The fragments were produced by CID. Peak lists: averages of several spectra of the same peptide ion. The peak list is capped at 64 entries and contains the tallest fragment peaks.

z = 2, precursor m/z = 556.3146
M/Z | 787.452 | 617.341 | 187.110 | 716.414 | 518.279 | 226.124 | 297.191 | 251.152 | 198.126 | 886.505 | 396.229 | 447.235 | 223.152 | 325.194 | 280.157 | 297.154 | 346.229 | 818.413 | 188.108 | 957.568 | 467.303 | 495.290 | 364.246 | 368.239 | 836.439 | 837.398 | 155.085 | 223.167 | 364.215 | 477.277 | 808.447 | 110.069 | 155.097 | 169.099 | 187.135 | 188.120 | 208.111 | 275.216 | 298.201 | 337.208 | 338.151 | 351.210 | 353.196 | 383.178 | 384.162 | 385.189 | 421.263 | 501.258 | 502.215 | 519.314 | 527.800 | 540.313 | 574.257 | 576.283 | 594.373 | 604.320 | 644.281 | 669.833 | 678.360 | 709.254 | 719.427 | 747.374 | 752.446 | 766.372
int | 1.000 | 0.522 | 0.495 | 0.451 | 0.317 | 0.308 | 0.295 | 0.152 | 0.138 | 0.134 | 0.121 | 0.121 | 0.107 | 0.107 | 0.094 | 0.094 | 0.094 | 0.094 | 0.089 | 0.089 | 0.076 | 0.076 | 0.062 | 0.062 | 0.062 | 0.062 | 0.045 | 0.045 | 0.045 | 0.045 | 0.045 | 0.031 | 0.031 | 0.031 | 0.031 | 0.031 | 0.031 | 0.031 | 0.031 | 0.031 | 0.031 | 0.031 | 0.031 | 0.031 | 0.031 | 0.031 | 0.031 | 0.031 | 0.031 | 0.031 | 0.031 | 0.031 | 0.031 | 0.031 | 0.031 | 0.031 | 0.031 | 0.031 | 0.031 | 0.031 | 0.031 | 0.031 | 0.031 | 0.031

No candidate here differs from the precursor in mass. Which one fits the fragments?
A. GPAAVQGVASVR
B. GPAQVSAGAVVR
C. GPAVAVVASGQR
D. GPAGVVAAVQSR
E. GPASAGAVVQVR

C; GPAVAVVASGQR.

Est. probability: 99%
Fragment assignments: y8 787.452 | y6 617.341 | y7 716.414 | y5 518.279 | b3 226.124 | a4 297.191 | a3 198.126 | y9 886.505 | b5 396.229 | y4 447.235 | b4 325.194 | y10 957.568 | a6 467.303 | b6 495.290 | a5 368.239 | b2 155.085 | b6-18 477.277 | internal PA 169.099 | b3-18 208.111 | y5-17 501.258 | y11-17^2 519.314 | y11^2 527.800 | b7 594.373 | b9 752.446